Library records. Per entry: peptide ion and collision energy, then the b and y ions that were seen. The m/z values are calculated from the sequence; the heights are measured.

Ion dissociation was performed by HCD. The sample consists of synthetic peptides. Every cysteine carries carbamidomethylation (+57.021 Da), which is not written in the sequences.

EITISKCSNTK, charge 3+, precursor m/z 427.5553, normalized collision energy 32
147.11 24 y1
225.12 9 y4^2+
243.13 4 b2
248.16 8 y2
344.18 1 b3
362.20 5 y3
369.18 16 y6^2+
412.70 100 y7^2+
449.24 18 y4
460.23 5 b8^2+
469.24 24 y8^2+
519.77 36 y9^2+
567.78 4 b10^2+
609.27 65 y5
737.36 13 y6
824.39 70 y7
937.48 2 y8

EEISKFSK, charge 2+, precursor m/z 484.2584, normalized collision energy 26
147.11 30 y1
234.14 20 y2
259.09 50 b2
298.67 2 y5^2+
355.22 33 y6^2+
372.18 2 b3
381.21 30 y3
419.74 12 y7^2+
509.31 21 y4
596.34 100 y5
709.42 88 y6
821.40 8 b7
838.47 6 y7

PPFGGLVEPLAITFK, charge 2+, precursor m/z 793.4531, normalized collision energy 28
147.11 36 y1
195.11 10 b2
294.18 80 y2
342.18 17 b3
395.23 100 y3
399.20 13 b4
456.22 8 b5
508.31 27 y4
509.30 7 y9^2+
569.31 24 b6
579.35 14 y5
668.38 31 b7
696.40 5 y13^2+
744.93 87 y14^2+
789.49 46 y7
797.42 69 b8
918.53 27 y8
1007.56 22 b10
1017.60 26 y9
1078.59 48 b11
1130.68 6 y10
1187.70 7 y11
1191.68 32 b12
1244.72 18 y12
1292.72 21 b13
1391.79 13 y13
1488.85 4 y14

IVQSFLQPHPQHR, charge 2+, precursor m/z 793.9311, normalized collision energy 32
175.12 11 y1
213.16 9 b2
312.18 5 y2
341.22 9 b3
386.20 3 y6^2+
428.25 5 b4
440.24 2 y3
506.78 2 y8^2+
537.29 42 y4
575.32 7 b5
580.31 2 y9^2+
623.83 5 y10^2+
674.35 8 y5
687.85 9 y11^2+
737.39 6 y12^2+
771.40 100 y6
816.46 3 b7
899.46 22 y7
1012.54 24 y8
1050.57 6 b9
1159.61 10 y9
1246.64 22 y10
1374.70 10 y11
1412.74 2 b12

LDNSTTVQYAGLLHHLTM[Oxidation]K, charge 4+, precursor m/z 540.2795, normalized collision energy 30
147.11 22 y1
229.12 17 b2
294.15 10 y2
299.17 4 y7^3+
343.16 4 b3
379.55 6 y10^3+
391.70 9 y6^2+
395.20 11 y3
430.19 5 b4
433.90 4 y11^3+
504.79 7 y8^2+
508.28 10 y4
533.30 51 y9^2+
543.29 8 y14^3+
568.82 63 y10^2+
632.29 17 b6
645.34 13 y5
650.35 100 y11^2+
714.38 30 y12^2+
731.36 7 b7
763.91 10 y13^2+
782.40 16 y6
814.43 10 y14^2+
859.42 8 b8
882.46 13 b16^2+
895.48 9 y7
1065.59 5 y9

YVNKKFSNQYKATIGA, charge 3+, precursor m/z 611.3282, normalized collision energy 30
147.08 100 y2
260.16 15 y3
263.14 48 b2
361.21 4 y4
377.18 9 b3
432.25 5 y5
434.24 2 b7^2+
483.26 3 y9^2+
491.26 7 b8^2+
505.28 6 b4
555.29 8 b9^2+
560.34 14 y6
600.31 4 y11^2+
633.37 8 b5
636.82 7 b10^2+
664.35 13 y12^2+
700.87 13 b11^2+
723.40 23 y7
728.40 18 y13^2+
736.39 23 b12^2+
780.44 5 b6
785.42 97 y14^2+
786.91 46 b13^2+
834.96 33 y15^2+
843.45 35 b14^2+
851.46 7 y8
867.47 3 b7
871.96 9 b15^2+
965.51 4 y9
981.52 4 b8
1052.54 3 y10
1109.57 4 b9
1199.61 6 y11
1272.64 4 b10

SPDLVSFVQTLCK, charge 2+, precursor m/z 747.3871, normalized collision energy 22
147.11 4 y1
185.09 3 b2
300.12 15 b3
307.14 12 y2
413.20 36 b4
420.23 4 y3
512.27 49 b5
521.28 12 y4
541.29 1 y9^2+
599.30 11 b6
649.33 14 y5
655.34 2 y11^2+
703.87 9 y12^2+
746.37 5 b7
748.40 20 y6
845.44 9 b8
895.47 20 y7
973.50 7 b9
982.50 100 y8
1074.55 2 b10
1081.57 44 y9
1187.63 5 b11
1194.66 6 y10
1309.68 7 y11
1347.66 4 b12

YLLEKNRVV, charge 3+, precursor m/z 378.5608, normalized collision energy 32
118.09 6 y1
217.15 3 y2
277.15 7 b2
308.20 16 y5^2+
372.72 12 y6^2+
429.26 31 y7^2+
485.81 15 y8^2+
487.30 59 y4
615.39 86 y5
744.44 100 y6
857.52 18 y7

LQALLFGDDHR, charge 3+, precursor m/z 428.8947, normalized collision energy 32
156.59 2 y2^2+
175.12 17 y1
214.11 4 y3^2+
242.15 23 b2
271.62 2 y4^2+
300.13 7 y5^2+
312.18 100 y2
313.19 39 b3
373.66 17 y6^2+
426.27 7 b4
427.20 14 y3
430.21 7 y7^2+
486.75 1 y8^2+
522.27 1 y9^2+
539.36 2 b5
542.23 7 y4
599.25 61 y5
746.32 59 y6
859.41 22 y7
972.49 4 y8
973.50 3 b9
1043.53 1 y9

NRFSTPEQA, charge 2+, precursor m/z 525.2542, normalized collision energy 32
218.11 17 y2
271.15 7 b2
347.16 1 y3
352.18 9 b6^2+
416.70 4 b7^2+
418.22 4 b3
444.21 18 y4
480.73 2 b8^2+
505.25 10 b4
545.26 2 y5
606.30 100 b5
703.35 2 b6
832.39 67 b7
960.45 2 b8